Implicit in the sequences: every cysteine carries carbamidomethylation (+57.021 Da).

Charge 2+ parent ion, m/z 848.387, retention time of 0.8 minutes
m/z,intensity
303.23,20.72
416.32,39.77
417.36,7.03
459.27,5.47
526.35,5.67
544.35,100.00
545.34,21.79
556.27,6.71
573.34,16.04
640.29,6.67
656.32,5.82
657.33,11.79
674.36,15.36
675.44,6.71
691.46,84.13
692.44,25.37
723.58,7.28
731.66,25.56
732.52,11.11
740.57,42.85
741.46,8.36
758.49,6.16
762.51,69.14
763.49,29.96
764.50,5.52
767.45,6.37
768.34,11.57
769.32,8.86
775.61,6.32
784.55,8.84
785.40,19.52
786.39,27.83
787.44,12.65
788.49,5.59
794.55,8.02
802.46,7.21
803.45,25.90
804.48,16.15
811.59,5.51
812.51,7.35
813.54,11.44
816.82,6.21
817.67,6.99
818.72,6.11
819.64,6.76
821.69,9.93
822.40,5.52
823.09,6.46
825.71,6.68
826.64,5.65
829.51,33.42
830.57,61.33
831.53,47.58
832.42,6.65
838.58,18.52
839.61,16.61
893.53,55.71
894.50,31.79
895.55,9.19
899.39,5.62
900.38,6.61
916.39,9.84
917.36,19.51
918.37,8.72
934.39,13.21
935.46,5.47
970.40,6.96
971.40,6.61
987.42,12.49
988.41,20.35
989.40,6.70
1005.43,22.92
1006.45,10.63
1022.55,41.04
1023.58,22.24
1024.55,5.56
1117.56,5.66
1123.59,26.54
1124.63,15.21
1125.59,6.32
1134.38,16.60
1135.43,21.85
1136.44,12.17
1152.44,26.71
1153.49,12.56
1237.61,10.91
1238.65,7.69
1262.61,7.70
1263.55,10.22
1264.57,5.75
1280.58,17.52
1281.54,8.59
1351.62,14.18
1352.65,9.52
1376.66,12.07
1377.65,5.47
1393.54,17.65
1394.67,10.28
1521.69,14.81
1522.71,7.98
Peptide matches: {"SEQNNTEMAFQIQR": "secure, 99%"}
Modifications: none
Formula: C69H110N22O26S
Theoretical neutral mass: 1694.7682 Da
Bonds covered: 12 of 13
Precursor neutral mass: 1694.759 Da
Residues whose order the peaks leave open: S1-E2
What each peak is: 544.35 (y4), 691.46 (y5), 762.51 (y6), 893.53 (y7), 740.57 (y12^2), 1022.55 (y8), 416.32 (y3), 894.50 (y7 iso1), 763.49 (y6 iso1), 786.39 (b7-NH3), 1152.44 (b10), 1123.59 (y9), 803.45 (b7), 692.44 (y5 iso1), 1005.43 (b9), 1023.58 (y8 iso1), 1135.43 (b10-NH3), 545.34 (y4 iso1), 303.23 (y2), 988.41 (b9-NH3), 785.40 (b7-H2O), 917.36 (b8-NH3), 1393.54 (b12), 1280.58 (b11), 804.48 (b7 iso1), 573.34 (b5), 674.36 (b6), 1124.63 (y9 iso1), 1521.69 (b13), 1351.62 (y11), 934.39 (b8), 787.44 (b7-NH3 iso1), 1153.49 (b10 iso1), 987.42 (b9-H2O), 1136.44 (b10-NH3 iso1), 1376.66 (b12-NH3), 657.33 (b6-NH3), 1237.61 (y10), 1006.45 (b9 iso1), 1394.67 (b12 iso1), 1263.55 (b11-NH3), 916.39 (b8-H2O), 1352.65 (y11 iso1), 918.37 (b8-NH3 iso1), 1281.54 (b11 iso1), 1522.71 (b13 iso1), 1262.61 (b11-H2O), 1238.65 (y10 iso1), 417.36 (y3 iso1), 556.27 (b5-NH3), 675.44 (b6 iso1), 989.40 (b9-NH3 iso1), 656.32 (b6-H2O), 1264.57 (b11-NH3 iso1), 526.35 (y4-H2O), 1377.65 (b12-NH3 iso1), 459.27 (b4), 935.46 (b8 iso1)

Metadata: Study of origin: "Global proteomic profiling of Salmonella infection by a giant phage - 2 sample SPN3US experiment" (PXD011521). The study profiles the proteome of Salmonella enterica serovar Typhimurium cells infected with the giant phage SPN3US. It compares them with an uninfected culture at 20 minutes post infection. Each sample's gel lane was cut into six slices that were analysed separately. enzyme=trypsin. What were the spectra measured on? LTQ Orbitrap Velos. Fragment masses are of low resolution, good to about 0.5 m/z.